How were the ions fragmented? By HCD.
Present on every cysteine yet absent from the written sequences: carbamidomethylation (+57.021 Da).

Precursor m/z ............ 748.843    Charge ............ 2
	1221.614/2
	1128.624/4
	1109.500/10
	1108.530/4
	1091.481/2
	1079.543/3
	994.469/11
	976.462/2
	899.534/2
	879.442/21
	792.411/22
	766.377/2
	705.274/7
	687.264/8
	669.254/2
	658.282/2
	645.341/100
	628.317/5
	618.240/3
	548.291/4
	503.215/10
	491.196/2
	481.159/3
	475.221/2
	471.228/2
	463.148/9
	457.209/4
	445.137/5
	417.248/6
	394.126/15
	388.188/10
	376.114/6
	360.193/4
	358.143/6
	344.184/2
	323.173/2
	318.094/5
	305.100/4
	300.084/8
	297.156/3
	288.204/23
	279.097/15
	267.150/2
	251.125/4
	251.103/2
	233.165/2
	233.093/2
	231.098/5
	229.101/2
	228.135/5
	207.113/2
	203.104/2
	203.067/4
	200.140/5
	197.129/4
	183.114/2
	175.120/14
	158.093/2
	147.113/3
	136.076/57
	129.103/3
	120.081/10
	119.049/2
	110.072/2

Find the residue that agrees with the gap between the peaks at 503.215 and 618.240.
The match is aspartate (D): gap 115.025, residue mass 115.027.

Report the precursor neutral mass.
Applying (m/z − 1.00728) × 2 yields 1495.671 Da.

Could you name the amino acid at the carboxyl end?
Arginine, written R.

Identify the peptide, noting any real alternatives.
[Gln->pyro-Glu]-QLYDDSFPMEIR
Est. probability: 99%

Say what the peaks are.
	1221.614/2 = n/a
	1128.624/4 = n/a
	1109.500/10 = y_9
	1108.530/4 = n/a
	1091.481/2 = y_9-H2O
	1079.543/3 = n/a
	994.469/11 = y_8
	976.462/2 = y_8-H2O
	899.534/2 = n/a
	879.442/21 = y_7
	792.411/22 = y_6
	766.377/2 = n/a
	705.274/7 = b_6
	687.264/8 = b_6-H2O
	669.254/2 = n/a
	658.282/2 = n/a
	645.341/100 = y_5
	628.317/5 = y_5-NH3
	618.240/3 = b_5
	548.291/4 = y_4
	503.215/10 = b_4
	491.196/2 = n/a
	481.159/3 = int(YDDS)
	475.221/2 = a_4
	471.228/2 = int(PMEI)
	463.148/9 = n/a
	457.209/4 = n/a
	445.137/5 = n/a
	417.248/6 = y_3
	394.126/15 = int(YDD)
	388.188/10 = b_3
	376.114/6 = n/a
	360.193/4 = a_3
	358.143/6 = int(PME)
	344.184/2 = n/a
	323.173/2 = n/a
	318.094/5 = int(DDS)
	305.100/4 = n/a
	300.084/8 = int(DDS-H2O)
	297.156/3 = n/a
	288.204/23 = y_2
	279.097/15 = int(YD)
	267.150/2 = n/a
	251.125/4 = n/a
	251.103/2 = int(YD-CO)
	233.165/2 = n/a
	233.093/2 = n/a
	231.098/5 = n/a
	229.101/2 = int(PM)
	228.135/5 = n/a
	207.113/2 = b_2-H2O
	203.104/2 = n/a
	203.067/4 = int(DS)
	200.140/5 = n/a
	197.129/4 = a_2
	183.114/2 = n/a
	175.120/14 = y_1
	158.093/2 = y_1-NH3
	147.113/3 = n/a
	136.076/57 = imm(Y)
	129.103/3 = n/a
	120.081/10 = imm(F)
	119.049/2 = n/a
	110.072/2 = n/a

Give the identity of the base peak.
m/z: 645.341 | Ion: y_5 | Description: the last 5 residues (PMEIR), charge 1+